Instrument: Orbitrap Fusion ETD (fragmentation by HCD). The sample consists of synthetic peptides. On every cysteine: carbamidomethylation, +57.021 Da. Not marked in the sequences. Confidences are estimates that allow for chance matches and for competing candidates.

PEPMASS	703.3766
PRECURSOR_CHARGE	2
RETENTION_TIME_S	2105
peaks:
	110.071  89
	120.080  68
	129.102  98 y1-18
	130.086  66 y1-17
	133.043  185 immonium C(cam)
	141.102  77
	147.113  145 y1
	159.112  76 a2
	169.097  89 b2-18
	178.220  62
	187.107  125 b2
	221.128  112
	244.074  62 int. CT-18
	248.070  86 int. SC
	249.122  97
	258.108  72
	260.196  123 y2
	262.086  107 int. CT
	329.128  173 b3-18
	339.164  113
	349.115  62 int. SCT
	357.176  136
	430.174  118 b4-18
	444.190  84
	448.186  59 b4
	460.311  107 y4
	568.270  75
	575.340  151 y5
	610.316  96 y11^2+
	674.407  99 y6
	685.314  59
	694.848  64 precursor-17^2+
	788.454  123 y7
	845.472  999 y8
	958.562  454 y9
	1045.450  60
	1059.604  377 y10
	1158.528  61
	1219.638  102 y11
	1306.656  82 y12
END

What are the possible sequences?
VSCTIGNVDTVLK [strong]

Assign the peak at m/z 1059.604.
m/z 1059.604 corresponds to y10, i.e. the last 10 residues (TIGNVDTVLK), charge 1+.

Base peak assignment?
m/z: 845.472 | Ion: y8 | Description: the last 8 residues (GNVDTVLK), charge 1+

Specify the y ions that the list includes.
y1, y2, y4, y5, y6, y7, y8, y9, y10, y11 and y12.

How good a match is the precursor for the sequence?
Taking 703.3714 as the calculated m/z, the error equals +7.4 ppm.